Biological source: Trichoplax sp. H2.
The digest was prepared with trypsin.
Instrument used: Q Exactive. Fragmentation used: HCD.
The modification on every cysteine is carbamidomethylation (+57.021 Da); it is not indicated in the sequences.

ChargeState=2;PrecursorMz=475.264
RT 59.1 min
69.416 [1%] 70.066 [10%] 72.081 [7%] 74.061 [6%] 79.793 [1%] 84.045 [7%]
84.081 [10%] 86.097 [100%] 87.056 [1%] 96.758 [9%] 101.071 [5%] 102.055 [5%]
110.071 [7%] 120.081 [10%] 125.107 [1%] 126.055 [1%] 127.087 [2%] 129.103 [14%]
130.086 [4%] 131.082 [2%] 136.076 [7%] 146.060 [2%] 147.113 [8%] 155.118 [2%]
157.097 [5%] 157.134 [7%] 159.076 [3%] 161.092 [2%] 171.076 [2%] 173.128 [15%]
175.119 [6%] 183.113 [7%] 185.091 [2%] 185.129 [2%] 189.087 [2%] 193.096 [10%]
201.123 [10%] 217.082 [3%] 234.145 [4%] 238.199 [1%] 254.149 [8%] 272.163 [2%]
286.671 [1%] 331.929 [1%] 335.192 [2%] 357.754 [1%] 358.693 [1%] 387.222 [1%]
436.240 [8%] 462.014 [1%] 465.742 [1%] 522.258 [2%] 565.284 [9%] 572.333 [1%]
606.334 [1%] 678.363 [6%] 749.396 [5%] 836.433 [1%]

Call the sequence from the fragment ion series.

The precursor ion (m/z 475.264, charge 2+) has a neutral mass of 948.513 Da.

Beginning at water plus a proton (19.018), read the y ions from the C-terminus:
y1 147.113: +128.095 = K
y2 234.145: +87.032 = S
y3 335.192: +101.047 = T
y4 436.240: +101.048 = T
y5 565.284: +129.044 = E
y6 678.363: +113.079 = L/I
y7 749.396: +71.033 = A
y8 836.433: +87.037 = S
Beyond the last y ion, up to the whole peptide (MH+): 113.09 = L/I

b ions, from the N-terminus, starting at a proton (1.007):
b2 201.123: +200.116 = a gap (could be L/I + S, or T + V, in either order)
b3 272.163: +71.040 = A

The peptide that matches is LSAIETTSK, with a calculated mass of 948.513 Da. The mass differences alone cannot distinguish L from I.

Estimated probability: 0.99
Peak assignments:
- 74.061: imm(T)
- 84.045: imm(E-H2O)
- 84.081: imm(K-NH3)
- 86.097: imm(L/I)
- 102.055: imm(E)
- 129.103: y1-H2O
- 130.086: y1-NH3
- 131.082: int SA-CO
- 147.113: y1
- 157.134: int AI-CO
- 159.076: int SA
- 161.092: int TS-CO
- 171.076: int TS-H2O
- 173.128: a2
- 183.113: b2-H2O
- 185.129: int AI
- 189.087: int TS
- 201.123: b2
- 234.145: y2
- 254.149: b3-H2O
- 272.163: b3
- 335.192: y3
- 436.240: y4
- 565.284: y5
- 678.363: y6
- 749.396: y7
- 836.433: y8